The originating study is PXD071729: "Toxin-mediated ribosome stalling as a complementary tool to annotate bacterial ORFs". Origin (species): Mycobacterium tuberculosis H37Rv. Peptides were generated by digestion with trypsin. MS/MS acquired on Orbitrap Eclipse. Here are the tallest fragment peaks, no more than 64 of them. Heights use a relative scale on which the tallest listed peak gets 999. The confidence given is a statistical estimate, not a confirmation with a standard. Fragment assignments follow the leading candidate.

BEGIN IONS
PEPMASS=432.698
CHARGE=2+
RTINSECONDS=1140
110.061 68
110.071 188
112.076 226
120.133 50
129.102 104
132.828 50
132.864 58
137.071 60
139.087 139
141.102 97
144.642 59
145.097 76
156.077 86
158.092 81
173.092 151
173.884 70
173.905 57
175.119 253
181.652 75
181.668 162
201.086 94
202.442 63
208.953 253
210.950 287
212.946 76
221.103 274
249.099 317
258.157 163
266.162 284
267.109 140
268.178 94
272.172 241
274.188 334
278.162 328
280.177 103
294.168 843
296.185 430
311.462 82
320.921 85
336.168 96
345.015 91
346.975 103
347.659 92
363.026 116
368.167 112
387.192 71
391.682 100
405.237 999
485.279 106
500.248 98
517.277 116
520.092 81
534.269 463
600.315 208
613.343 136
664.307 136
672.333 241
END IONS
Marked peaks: [(158.092, "y1-NH3"), (173.092, "a2"), (175.119, "y1"), (201.086, "b2"), (274.188, "y2"), (500.248, "y4-NH3"), (517.277, "y4"), (664.307, "y5")]
Shortlist:
1. AEM(+15.99)QDVR (prob. 0.90)
Chemical formula: C33H57N11O14S
Theoretical neutral mass: 863.3807 Da
Bonds covered: 4 of 6
Organism: Mycobacterium tuberculosis
Order not fixed by the main ion series: A1-E2, Q4-D5